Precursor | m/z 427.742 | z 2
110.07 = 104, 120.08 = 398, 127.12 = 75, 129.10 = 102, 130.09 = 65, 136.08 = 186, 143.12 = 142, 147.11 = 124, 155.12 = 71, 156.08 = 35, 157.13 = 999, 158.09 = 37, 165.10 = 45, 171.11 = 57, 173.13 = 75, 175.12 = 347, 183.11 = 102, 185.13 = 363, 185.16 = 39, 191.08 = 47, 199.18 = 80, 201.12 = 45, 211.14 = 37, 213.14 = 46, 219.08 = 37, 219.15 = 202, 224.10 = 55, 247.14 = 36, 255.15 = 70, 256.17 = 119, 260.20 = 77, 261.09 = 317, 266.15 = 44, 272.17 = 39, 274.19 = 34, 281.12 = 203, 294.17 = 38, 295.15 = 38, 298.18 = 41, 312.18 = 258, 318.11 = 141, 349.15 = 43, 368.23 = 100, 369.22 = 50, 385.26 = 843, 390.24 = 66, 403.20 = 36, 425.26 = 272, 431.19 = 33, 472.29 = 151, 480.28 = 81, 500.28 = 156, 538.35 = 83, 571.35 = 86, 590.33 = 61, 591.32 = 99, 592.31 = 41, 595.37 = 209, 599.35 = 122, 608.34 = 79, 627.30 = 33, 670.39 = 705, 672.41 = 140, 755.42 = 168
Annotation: y1 +K = 147.11; y2 +L = 260.20; y4 +GY = 480.28; y5 +Q = 608.34; y6 +F = 755.42; b2 +VF = 247.14; y1-H2O = 129.10; y1-NH3 = 130.09; y5-NH3 = 591.32; a2 = 219.15; imm. F = 120.08; imm. Y = 136.08
Suggested sequence: VFQGYLK
Reliability: 0.85
Not ruled out: none in contention
Elemental formula: C42H63N9O10 | Calculated monoisotopic mass: 853.4698 Da | Explained intensity: 18% | Protein: Long-chain-fatty-acid--CoA ligase 1 (ACSL1, P33121) | Position in protein: 515-521 | Observed mass: 853.469 Da | Cleavage: one end was not made by the enzyme

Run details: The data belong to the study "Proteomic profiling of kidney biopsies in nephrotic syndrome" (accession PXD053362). The biological source of the sample is Homo sapiens. Sample conditions: material: laser-microdissected kidney biopsy tissue (FFPE); clinical group: idiopathic nephrotic syndrome. Proteolysis: trypsin. Recorded with HCD fragmentation (instrument: Orbitrap Exploris 480).